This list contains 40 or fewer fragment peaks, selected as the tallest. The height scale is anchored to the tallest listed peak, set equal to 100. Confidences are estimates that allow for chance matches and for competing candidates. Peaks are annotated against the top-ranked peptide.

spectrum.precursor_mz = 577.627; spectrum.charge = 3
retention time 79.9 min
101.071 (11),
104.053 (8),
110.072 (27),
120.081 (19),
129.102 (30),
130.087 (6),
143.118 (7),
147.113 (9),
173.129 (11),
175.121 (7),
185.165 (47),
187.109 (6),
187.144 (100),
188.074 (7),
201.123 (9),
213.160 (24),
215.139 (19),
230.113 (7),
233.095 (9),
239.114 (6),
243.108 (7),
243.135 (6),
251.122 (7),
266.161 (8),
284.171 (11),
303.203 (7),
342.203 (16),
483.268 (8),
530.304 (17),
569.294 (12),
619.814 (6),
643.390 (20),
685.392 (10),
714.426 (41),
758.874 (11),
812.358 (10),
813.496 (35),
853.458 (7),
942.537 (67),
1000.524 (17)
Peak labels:
187.144  a2
129.102  y1-H2O
110.072  imm H
215.139  b2
120.081  imm F
1000.524  y8
569.294  y9(2+)
284.171  y2
101.071  imm Q
758.874  y12(2+)
147.113  y1
266.161  y2-H2O
483.268  y4
104.053  imm M
853.458  y7
619.814  y10(2+)
130.087  y1-NH3
Assignment: TLFMTHFEQIAQHK (high, 99%)
Elemental formula: C79H119N21O21S | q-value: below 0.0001 | Neutral mass: 1729.859 Da

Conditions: Sample species: Helicobacter cinaedi CCUG 18818 = ATCC BAA-847. Proteome of Helicobacter cinaedi strain BAA-847 was profiled under standard culture conditions and after 24 h infection of M1-type macrophages derived from donor blood, to find proteins linked to pathogenicity and foam cell formation. Bacterial cells lysed in SDS/urea, reduced with DTT, alkylated with iodoacetamide, trypsin digested, StageTip desalted; nanoLC on 50 cm C18 column, Q Exactive HF-X DDA top-15 HCD; Mascot and X! Tandem search. Sample conditions: strain: ATCC BAA-847. Proteins were cut into peptides with trypsin.